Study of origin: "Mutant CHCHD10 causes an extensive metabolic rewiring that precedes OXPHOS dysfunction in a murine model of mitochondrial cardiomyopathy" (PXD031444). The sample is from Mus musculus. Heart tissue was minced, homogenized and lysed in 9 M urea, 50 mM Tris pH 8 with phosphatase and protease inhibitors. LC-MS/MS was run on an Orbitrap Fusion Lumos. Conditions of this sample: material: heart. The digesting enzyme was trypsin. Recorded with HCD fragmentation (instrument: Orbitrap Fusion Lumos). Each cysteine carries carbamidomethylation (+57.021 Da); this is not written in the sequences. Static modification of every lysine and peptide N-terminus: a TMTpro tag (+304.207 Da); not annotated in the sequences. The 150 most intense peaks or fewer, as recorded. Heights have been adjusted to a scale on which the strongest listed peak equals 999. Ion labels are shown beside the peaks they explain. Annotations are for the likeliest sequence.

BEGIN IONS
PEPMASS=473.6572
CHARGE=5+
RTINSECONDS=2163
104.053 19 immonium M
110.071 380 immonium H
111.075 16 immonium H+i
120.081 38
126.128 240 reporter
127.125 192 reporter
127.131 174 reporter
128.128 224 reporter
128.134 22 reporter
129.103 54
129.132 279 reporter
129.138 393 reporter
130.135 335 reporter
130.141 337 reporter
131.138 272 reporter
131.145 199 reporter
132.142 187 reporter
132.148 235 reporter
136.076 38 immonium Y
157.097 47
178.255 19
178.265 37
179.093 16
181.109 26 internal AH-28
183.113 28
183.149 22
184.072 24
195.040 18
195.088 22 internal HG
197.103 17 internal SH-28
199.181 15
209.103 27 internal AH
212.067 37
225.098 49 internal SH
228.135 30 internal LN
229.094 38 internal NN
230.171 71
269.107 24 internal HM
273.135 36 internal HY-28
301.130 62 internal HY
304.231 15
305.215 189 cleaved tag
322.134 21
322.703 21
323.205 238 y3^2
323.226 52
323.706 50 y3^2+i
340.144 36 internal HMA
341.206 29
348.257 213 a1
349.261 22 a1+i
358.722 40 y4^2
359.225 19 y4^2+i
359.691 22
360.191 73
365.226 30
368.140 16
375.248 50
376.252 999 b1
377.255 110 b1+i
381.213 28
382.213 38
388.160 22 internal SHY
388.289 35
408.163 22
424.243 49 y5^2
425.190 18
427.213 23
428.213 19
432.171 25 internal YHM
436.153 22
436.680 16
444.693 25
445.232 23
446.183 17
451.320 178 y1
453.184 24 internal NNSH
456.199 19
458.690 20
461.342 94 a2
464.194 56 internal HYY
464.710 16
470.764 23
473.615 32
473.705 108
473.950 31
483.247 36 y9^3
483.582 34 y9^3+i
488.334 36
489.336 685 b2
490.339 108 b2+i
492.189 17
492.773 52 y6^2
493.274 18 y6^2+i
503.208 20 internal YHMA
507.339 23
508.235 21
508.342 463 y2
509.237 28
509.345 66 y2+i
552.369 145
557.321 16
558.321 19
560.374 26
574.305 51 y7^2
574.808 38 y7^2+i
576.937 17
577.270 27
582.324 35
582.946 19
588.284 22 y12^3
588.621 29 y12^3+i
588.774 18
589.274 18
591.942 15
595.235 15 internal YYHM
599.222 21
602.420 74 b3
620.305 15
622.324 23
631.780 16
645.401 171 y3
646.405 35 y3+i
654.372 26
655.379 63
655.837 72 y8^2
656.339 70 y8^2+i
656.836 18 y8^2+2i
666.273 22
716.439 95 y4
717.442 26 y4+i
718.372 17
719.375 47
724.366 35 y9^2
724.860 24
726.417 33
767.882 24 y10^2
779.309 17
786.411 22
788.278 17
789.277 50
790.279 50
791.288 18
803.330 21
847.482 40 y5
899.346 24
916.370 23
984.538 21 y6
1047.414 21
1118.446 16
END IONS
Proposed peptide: ALLNNSHYYHMAHGK - 99%
Modifications: only the fixed ones | Chemical formula: C94[13C]14H164N26[15N]4O27S | Calculated monoisotopic mass: 2363.2454 Da | Error: +1.8 ppm | Share of listed intensity explained: 78% | Source protein: Dihydrolipoyl dehydrogenase, mitochondrial (Dld, O08749) | Residues: 90-104 | Species: Mus musculus | Order taken from the database: none